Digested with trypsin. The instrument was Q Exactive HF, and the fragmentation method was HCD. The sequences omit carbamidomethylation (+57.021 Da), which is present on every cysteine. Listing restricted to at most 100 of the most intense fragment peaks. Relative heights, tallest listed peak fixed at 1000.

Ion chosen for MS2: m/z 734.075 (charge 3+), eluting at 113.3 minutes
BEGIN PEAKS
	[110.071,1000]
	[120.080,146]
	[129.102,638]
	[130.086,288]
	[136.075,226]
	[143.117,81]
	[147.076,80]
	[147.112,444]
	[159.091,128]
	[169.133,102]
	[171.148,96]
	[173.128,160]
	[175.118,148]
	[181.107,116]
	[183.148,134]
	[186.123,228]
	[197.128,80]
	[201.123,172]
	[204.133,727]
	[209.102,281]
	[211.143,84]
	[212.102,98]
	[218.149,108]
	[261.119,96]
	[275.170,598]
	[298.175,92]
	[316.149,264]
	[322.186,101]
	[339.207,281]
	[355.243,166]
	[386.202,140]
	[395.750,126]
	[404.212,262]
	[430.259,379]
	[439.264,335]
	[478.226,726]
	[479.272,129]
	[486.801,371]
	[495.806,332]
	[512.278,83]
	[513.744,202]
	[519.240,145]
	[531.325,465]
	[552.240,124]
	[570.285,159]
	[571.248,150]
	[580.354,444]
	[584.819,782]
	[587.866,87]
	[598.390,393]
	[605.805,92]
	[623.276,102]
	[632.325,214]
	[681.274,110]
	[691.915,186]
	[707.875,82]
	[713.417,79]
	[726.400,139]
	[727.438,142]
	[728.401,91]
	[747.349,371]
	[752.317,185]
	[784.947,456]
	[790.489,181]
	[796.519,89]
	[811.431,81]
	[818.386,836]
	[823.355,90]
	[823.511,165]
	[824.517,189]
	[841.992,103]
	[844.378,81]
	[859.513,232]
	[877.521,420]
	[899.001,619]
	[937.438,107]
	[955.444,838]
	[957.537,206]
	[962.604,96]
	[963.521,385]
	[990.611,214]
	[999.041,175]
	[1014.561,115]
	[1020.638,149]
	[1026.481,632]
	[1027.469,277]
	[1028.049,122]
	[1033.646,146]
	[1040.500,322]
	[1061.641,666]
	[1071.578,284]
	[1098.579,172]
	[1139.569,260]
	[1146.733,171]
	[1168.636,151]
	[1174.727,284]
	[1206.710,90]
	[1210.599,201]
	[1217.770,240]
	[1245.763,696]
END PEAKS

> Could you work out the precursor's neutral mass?
Neutral mass: 2199.203 Da; formula: (m/z − 1.00728) × 3.

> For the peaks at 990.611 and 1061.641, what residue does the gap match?
Observed difference: 71.030. Matching residue: alanine (A). Residue mass: 71.037.

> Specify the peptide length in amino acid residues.
Length: 22 residues.

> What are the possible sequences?
VVRGPAPLSLALAHADIDEAGK
Certainty: 0.99

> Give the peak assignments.
immonium H (110.071), y9 (955.444), y8 (818.386), y2 (204.133), y9 2+ (478.226), b13 (1245.763), b11 (1061.641), y1-H2O (129.102), y10 (1026.481), b18 2+ (899.001), y3 (275.170), b11 2+ (531.325), b16 2+ (784.947), y1 (147.112), b6 (580.354), b9 (877.521), b19 2+ (963.521), b9-H2O 2+ (430.259), b10-H2O 2+ (486.801), y7 (747.349), b9 2+ (439.264), b10 2+ (495.806), y1-NH3 (130.086), b12 (1174.727), int AH (209.102), b7 2+ (339.207), y4 (404.212), y11 (1139.569), a13 (1217.770), b9-H2O (859.513), y2-H2O (186.123), y6 (632.325), b10 (990.611), y10 2+ (513.744), y12 (1210.599), b14 2+ (691.915), b8 (790.489), b20 2+ (999.041), int LS (201.123), a12 (1146.733), b3 (355.243), int LS-CO (173.128), y11 2+ (570.285), a11 (1033.646), y5 (519.240), b15 2+ (727.438), y4-H2O (386.202), int PL-CO (183.148), b8 2+ (395.750), int AH-CO (181.107), y9-H2O (937.438), int LAH (322.186), a2 (171.148), a10 (962.604), y12 2+ (605.805), int PLS (298.175), precursor-NH3 3+ (728.401), b12 2+ (587.866), int PL (211.143)

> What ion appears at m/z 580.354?
It is b6 at m/z 580.354: the first 6 residues (VVRGPA), charge 1+.

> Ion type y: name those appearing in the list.
y1, y2, y3, y4, y5, y6, y7, y8, y9, y10, y11 and y12.

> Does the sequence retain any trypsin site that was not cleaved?
It contains 1, located after R3.

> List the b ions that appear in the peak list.
b3, b6, b7, b8, b9, b10, b11, b12, b13, b14, b15, b16, b18, b19 and b20.